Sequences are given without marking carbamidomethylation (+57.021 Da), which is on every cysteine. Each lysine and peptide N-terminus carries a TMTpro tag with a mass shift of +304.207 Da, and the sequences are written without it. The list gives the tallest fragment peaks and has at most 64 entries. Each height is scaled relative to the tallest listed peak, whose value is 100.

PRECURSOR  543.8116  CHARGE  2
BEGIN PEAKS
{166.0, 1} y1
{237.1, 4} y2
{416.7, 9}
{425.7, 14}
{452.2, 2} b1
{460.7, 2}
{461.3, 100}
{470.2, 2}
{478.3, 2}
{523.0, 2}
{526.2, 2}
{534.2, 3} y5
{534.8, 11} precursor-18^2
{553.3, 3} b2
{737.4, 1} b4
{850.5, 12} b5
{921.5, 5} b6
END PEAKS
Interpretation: FTPSLAF
Assignment confidence: 99%
Could also be: none
Elemental formula: C47[13C]7H80N8[15N]2O13
Theoretical neutral mass: 1085.6082 Da
Precursor error: +0.4 ppm
Explained intensity: 24%
Bond coverage: 5 of 6
Protein: Ribosome-binding factor A (rbfA, A0A291QGN7)
Position in protein: 88-94
Cleavage: one end was not made by the enzyme

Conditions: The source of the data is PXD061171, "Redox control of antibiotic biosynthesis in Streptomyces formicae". The sample is from Streptomyces formicae. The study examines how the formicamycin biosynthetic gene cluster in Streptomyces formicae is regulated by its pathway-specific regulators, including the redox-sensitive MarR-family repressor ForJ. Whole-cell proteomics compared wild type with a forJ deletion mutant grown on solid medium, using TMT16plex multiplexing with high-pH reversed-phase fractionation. The peptides result from digestion with trypsin. Spectra from Orbitrap Eclipse, fragmentation method CID. Fragment m/z values are accurate only to about 0.5.